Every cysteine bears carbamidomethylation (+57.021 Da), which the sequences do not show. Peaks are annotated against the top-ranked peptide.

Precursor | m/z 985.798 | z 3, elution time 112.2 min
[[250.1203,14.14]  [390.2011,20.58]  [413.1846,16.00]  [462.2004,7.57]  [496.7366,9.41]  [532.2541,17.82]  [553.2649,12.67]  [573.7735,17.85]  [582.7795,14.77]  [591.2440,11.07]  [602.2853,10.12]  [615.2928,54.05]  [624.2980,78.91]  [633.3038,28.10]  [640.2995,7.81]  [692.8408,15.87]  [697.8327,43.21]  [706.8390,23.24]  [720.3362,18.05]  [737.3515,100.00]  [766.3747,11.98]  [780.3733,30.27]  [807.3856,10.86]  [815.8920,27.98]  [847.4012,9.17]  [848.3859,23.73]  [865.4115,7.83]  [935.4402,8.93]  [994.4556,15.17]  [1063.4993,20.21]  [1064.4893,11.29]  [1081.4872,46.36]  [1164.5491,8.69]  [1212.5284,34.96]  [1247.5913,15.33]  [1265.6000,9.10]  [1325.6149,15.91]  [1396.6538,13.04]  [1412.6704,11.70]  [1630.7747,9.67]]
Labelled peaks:
* 390.2011 = y3
* 553.2649 = y4
* 640.2995 = y5
* 737.3515 = y6
* 865.4115 = y7
* 994.4556 = y8
* 1081.4872 = y9
* 1212.5284 = y10
* 1325.6149 = y11
* 1396.6538 = y12
* 935.4402 = b8
* 496.7366 = b9(2+)
* 1063.4993 = b10
* 532.2541 = b10(2+)
* 1164.5491 = b11
* 582.7795 = b11(2+)
* 1265.6000 = b12
* 633.3038 = b12(2+)
* 1412.6704 = b13
* 706.8390 = b13(2+)
* 780.3733 = b14(2+)
* 1630.7747 = b15
* 815.8920 = b15(2+)
* 847.4012 = y7-18
* 848.3859 = y7-17
* 573.7735 = b11-18(2+)
* 1247.5913 = b12-18
* 624.2980 = b12-18(2+)
* 697.8327 = b13-18(2+)
* 807.3856 = b15-17(2+)
* 462.2004 = internal PSYN
* 591.2440 = internal PSYNE
Interpretation: LH[Oxidation]YIGHSQ[Ammonia-loss]GATTFFALMSEQPSYNEK [tentative, 40%] or other [tentative, 60%]

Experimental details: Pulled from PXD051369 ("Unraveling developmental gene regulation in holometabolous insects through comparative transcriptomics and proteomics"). Sample organism: Bombyx mori. Sample conditions: material: whole animal; time: egg, freshly laid (white); stage: egg. The proteins underwent trypsin digestion. Run on Orbitrap Exploris 480, fragmented with HCD.